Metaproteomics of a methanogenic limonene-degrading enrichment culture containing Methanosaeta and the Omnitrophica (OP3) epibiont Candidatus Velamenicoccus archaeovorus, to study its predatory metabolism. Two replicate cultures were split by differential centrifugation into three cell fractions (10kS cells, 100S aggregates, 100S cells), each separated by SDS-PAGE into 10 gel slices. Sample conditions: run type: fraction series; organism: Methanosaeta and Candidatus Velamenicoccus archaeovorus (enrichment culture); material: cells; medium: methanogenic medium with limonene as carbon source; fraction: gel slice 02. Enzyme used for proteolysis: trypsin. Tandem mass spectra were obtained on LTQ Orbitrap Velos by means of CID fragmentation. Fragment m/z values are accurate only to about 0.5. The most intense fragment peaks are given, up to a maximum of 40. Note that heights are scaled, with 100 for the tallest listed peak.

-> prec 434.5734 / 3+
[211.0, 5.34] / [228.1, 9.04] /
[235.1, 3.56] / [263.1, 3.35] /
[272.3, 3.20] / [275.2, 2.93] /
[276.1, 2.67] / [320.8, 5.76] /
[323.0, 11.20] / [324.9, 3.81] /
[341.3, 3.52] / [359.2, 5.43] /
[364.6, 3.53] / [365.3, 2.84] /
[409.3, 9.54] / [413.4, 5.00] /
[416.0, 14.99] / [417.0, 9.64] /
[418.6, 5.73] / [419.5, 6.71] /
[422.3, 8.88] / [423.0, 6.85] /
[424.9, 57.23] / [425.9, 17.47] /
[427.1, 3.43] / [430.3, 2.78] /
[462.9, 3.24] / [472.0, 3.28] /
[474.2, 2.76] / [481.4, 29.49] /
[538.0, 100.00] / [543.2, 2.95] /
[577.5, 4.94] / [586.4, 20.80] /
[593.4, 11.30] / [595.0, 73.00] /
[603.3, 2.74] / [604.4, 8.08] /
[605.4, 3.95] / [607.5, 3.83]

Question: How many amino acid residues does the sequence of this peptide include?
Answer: Length: 11 residues.

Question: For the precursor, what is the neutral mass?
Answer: That works out to 1300.698 Da: (m/z − 1.00728) × 3.

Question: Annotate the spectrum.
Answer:
y9^2 538.0
y10^2 595.0
y7^2 424.9
y8^2 481.4
b2 228.1
b3 341.3
y2 275.2

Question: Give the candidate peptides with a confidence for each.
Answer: INLLQNDSEKK, 99%

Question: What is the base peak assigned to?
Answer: The peak at m/z 538.0 is the ion y9^2, which here means the last 9 residues (LLQNDSEKK), charge 2+.